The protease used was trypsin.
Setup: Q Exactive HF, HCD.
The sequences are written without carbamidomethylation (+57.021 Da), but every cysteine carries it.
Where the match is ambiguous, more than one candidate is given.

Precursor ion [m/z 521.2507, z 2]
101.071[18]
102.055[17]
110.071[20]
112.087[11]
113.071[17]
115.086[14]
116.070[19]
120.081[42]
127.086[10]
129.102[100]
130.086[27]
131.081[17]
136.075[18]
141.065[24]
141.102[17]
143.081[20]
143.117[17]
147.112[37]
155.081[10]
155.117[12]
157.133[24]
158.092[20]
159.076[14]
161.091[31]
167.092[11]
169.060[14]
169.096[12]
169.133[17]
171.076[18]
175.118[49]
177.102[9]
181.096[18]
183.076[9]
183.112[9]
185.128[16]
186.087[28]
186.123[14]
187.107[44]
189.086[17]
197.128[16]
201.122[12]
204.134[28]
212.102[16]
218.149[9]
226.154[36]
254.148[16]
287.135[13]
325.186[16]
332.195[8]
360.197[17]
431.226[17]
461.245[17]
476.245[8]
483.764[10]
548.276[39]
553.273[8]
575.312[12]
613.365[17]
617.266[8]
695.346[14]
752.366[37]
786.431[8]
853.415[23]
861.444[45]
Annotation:
175.118: y1
360.197: y4
461.245: y5
548.276: y6
695.346: y7
752.366: y8
853.415: y9
189.086: b2
158.092: y1-17
171.076: b2-18
161.091: a2
186.087: int(GGA)
287.135: int(TGGA)
112.087: imm R-17
120.081: imm F
Peptide: TSTGFSTGGAR
Probability: 0.99
Mods: none; Molecular formula: C42H68N14O17; Calculated monoisotopic mass: 1040.4887 Da